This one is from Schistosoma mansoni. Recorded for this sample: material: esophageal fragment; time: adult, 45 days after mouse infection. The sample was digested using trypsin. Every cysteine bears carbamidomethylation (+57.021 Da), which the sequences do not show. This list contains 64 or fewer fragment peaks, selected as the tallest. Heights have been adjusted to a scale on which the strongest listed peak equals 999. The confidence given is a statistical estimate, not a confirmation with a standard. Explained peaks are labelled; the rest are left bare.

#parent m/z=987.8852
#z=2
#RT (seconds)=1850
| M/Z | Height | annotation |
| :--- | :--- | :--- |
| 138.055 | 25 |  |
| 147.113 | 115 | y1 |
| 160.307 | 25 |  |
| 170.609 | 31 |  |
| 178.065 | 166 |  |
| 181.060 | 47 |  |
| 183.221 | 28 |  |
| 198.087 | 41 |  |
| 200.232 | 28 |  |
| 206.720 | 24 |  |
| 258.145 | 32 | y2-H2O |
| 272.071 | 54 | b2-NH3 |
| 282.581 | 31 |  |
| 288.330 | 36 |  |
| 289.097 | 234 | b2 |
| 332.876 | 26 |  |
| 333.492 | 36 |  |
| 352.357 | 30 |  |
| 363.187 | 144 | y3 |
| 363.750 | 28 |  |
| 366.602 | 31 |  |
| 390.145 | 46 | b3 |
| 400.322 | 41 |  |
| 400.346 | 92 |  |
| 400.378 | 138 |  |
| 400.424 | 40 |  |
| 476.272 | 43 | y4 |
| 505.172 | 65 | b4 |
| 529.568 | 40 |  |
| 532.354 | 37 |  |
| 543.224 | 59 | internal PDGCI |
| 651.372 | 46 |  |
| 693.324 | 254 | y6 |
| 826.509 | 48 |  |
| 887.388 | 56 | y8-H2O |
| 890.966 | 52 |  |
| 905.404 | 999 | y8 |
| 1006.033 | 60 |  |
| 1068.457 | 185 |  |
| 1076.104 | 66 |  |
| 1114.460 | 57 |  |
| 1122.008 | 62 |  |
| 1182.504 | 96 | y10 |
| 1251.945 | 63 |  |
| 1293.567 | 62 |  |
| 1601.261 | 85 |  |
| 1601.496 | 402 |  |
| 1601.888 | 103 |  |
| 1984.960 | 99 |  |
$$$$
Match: CQTDCQNYPDGCISEK [confident]
Formula: C77H119N23O32S3
Calculated monoisotopic mass: 1973.7554 Da
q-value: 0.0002
Protein: Alpha-galactosidase (NAGAL, G4VLE3)
Position in protein: 17-32
Taxon: Schistosoma mansoni
Order not fixed by the main ion series: C1-Q2, C5-Q6, N7-Y8, P9-D10, G11-C12, S14-E15